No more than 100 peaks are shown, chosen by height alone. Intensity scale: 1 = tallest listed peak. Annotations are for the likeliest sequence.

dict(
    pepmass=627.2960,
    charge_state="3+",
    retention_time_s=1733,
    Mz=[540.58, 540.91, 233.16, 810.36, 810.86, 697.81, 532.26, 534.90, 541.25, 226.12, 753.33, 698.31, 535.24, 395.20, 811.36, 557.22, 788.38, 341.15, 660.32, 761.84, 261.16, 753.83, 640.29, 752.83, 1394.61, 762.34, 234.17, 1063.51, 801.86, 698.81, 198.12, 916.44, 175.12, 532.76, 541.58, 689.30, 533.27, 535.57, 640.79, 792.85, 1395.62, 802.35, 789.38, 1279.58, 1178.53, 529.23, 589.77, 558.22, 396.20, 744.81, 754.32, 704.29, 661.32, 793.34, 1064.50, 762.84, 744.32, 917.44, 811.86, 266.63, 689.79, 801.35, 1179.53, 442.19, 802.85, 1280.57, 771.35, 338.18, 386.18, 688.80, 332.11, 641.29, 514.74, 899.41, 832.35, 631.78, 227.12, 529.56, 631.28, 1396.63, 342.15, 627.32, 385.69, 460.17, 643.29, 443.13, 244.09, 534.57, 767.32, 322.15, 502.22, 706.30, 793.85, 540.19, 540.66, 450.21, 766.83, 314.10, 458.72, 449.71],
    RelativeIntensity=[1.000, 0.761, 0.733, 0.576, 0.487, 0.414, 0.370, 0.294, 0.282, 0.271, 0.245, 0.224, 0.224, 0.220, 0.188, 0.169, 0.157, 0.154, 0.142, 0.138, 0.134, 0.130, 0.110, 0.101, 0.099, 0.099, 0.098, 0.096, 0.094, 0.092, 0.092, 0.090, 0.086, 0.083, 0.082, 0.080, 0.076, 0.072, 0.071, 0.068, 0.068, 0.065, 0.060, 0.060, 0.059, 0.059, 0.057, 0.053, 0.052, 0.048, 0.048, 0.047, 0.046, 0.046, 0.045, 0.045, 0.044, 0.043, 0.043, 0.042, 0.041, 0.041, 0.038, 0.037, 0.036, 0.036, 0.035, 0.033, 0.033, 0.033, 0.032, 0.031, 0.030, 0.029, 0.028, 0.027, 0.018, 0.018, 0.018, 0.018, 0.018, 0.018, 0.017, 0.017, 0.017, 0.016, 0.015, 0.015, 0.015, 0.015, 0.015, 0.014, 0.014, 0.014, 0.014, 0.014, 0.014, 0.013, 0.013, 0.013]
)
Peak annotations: y1 at 175.12, int PQ-28 at 198.12, int PQ at 226.12, int PQ isotope at 227.12, a2 at 233.16, a2 isotope at 234.17, int QD at 244.09, b2 at 261.16, y4^2 at 266.63, int DTD-18 at 314.10, y5-17^2 at 322.15, int DTD at 332.11, y2 at 338.18, int PQD at 341.15, int PQD isotope at 342.15, y6-17^2 at 386.18, y3 at 395.20, y3 isotope at 396.20, int PQDT at 442.19, y7-17^2 at 450.21, y7^2 at 458.72, int QDTD at 460.17, y4 at 532.26, y4 isotope at 533.27, y13^3 at 540.58, y13^3 isotope at 540.91, y13^3 2nd isotope at 541.25, y13^3 3rd isotope at 541.58, int PQDTD at 557.22, y9^2 at 589.77, y10-18^2 at 631.28, y10-17^2 at 631.78, y10^2 at 640.29, y10^2 isotope at 640.79, y10^2 2nd isotope at 641.29, y5-17 at 643.29, y5 at 660.32, y5 isotope at 661.32, y11-18^2 at 688.80, y11-17^2 at 689.30, y11-17^2 isotope at 689.79, y11^2 at 697.81, y11^2 isotope at 698.31, y11^2 2nd isotope at 698.81, int PQDTDF at 704.29, y12-18^2 at 752.83, y12-17^2 at 753.33, y12-17^2 isotope at 753.83, y12^2 at 761.84, y12^2 isotope at 762.34, y12^2 2nd isotope at 762.84, y6-17 at 771.35, y6 at 788.38, y6 isotope at 789.38, y13-18^2 at 801.35, y13-17^2 at 801.86, y13-17^2 isotope at 802.35, y13-17^2 2nd isotope at 802.85, y13^2 at 810.36, y13^2 isotope at 810.86, y13^2 2nd isotope at 811.36, y13^2 3rd isotope at 811.86, y7-17 at 899.41, y7 at 916.44, y7 isotope at 917.44, y8 at 1063.51, y8 isotope at 1064.50, y9 at 1178.53, y9 isotope at 1179.53, y10 at 1279.58, y10 isotope at 1280.57, y11 at 1394.61
Best match: FIPQDTDFQQQHGYR (high)
Calculated monoisotopic mass: 1878.8649 Da
Mass error: +0.7 ppm
Share of listed intensity explained: 87%
Backbone bonds with an ion: 13 of 14
Taxon: Psylliodes chrysocephalus
Neutral mass: 1878.866 Da
Order taken from the database: F1-I2

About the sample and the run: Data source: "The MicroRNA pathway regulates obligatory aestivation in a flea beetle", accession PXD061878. Species of origin: Psylliodes chrysocephalus. enzyme=trypsin. Acquired on Q Exactive with HCD.